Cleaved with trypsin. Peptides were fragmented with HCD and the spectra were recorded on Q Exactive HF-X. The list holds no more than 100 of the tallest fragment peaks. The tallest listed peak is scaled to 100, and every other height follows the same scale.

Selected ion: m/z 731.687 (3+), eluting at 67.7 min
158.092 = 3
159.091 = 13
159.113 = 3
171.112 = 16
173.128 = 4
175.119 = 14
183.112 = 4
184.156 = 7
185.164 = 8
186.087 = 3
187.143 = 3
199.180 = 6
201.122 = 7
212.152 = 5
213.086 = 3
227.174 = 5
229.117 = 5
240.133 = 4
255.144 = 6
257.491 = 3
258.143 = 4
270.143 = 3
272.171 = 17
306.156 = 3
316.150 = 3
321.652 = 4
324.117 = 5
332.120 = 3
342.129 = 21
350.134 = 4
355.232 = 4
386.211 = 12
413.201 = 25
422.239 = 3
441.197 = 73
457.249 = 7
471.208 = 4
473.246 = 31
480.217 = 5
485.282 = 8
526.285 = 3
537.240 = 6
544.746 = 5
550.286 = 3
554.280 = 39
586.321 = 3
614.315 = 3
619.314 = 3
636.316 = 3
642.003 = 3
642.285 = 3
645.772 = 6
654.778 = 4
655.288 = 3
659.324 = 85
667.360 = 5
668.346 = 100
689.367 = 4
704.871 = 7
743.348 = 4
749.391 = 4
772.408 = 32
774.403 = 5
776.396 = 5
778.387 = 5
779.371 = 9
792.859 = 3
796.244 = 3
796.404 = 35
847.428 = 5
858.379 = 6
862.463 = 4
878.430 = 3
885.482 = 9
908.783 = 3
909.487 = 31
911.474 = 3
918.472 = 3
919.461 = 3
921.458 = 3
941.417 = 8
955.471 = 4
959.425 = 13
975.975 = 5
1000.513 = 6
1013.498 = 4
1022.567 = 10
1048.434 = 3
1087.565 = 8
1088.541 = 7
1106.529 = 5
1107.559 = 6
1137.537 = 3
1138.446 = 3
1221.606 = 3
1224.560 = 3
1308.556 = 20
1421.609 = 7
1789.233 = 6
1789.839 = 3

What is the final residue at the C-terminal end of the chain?
Arginine, R.

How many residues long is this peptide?
19 amino acid residues.

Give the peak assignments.
y1 +R	175.119
y2 +P	272.171
y3 +N	386.211
y4 +S	473.246
y5 +W	659.324
y6 +I	772.408
y7 +L	885.482
y8 +D	1000.513
y9 +S	1087.565
y11^2+ +TF	668.346
b2 +AV	171.112
b6	614.315
b7 +E	743.348
b8 +D	858.379
b9 +T	959.425
b9^2+	480.217
b12 +FSD	1308.556
b12^2+	654.778
y1-NH3	158.092
y2-NH3	255.144
y5-NH3^2+	321.652
b9-H2O	941.417
b9-H2O^2+	471.208
b10-H2O^2+	544.746
b12-H2O^2+	645.772
b16-H2O	1789.839
a6	586.321
internal LI-CO	199.180
internal VE-CO	201.122
internal LI	227.174
internal VE	229.117
internal EK-H2O	240.133
internal EK	258.143
internal SDL	316.150
internal FSD-H2O	332.120
internal FSD	350.134
immonium W	159.091

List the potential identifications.
  AVEKGEEDTFSDLIWSNPR: high, 99%